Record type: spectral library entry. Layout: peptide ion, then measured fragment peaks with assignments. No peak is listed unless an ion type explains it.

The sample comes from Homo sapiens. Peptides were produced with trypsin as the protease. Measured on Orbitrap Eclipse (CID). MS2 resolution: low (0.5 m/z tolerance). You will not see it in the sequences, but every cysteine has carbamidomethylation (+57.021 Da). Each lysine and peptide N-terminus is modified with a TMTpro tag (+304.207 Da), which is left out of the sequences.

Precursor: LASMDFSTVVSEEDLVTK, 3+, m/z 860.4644
- 1014.73 | 1.000 (b16++)
- 552.38 | 0.719 (y2)
- 965.18 | 0.513 (b15++)
- 1065.27 | 0.460 (b17++)
- 451.31 | 0.278 (y1)
- 651.43 | 0.182 (y3)
- 1355.79 | 0.165 (b10)
- 553.36 | 0.144 (y2 13C)
- 908.62 | 0.138 (b14++)
- 678.47 | 0.137 (b10++)
- 1256.70 | 0.117 (b9)
- 1356.77 | 0.111 (b10 13C)
- 619.93 | 0.092 (b9-H2O++)
- 1257.69 | 0.071 (b9 13C)
- 777.52 | 0.059 (b12-H2O++)
- 452.35 | 0.044 (y1 13C)
- 1005.71 | 0.042 (b16-H2O++)
- 969.53 | 0.039 (b6)
- 629.01 | 0.036 (b9++)
- 652.46 | 0.035 (y3 13C)
- 418.28 | 0.033 (b1)
- 764.51 | 0.033 (y4)
- 1008.67 | 0.030 (y6)
- 970.62 | 0.024 (b6 13C)
- 1157.60 | 0.024 (b8)
- 1224.68 | 0.023 (y8)
- 489.38 | 0.021 (b2)
Probability: 99%

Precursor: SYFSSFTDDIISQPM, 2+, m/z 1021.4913
- 1795.90 | 1.000 (b13)
- 1796.94 | 0.448 (b13 13C)
- 1580.82 | 0.330 (b11)
- 1467.77 | 0.309 (b10)
- 876.47 | 0.115 (b5)
- 1124.59 | 0.100 (b7)
- 1354.66 | 0.099 (b9)
- 1667.77 | 0.086 (b12)
- 1468.76 | 0.080 (b10 13C)
- 702.33 | 0.078 (b3)
- 1581.85 | 0.071 (b11 13C)
- 1777.91 | 0.064 (b13-H2O)
- 1211.63 | 0.058 (a8)
- 1340.64 | 0.058 (y12)
- 575.40 | 0.052 (y5)
- 789.38 | 0.049 (b4)
Probability: 98%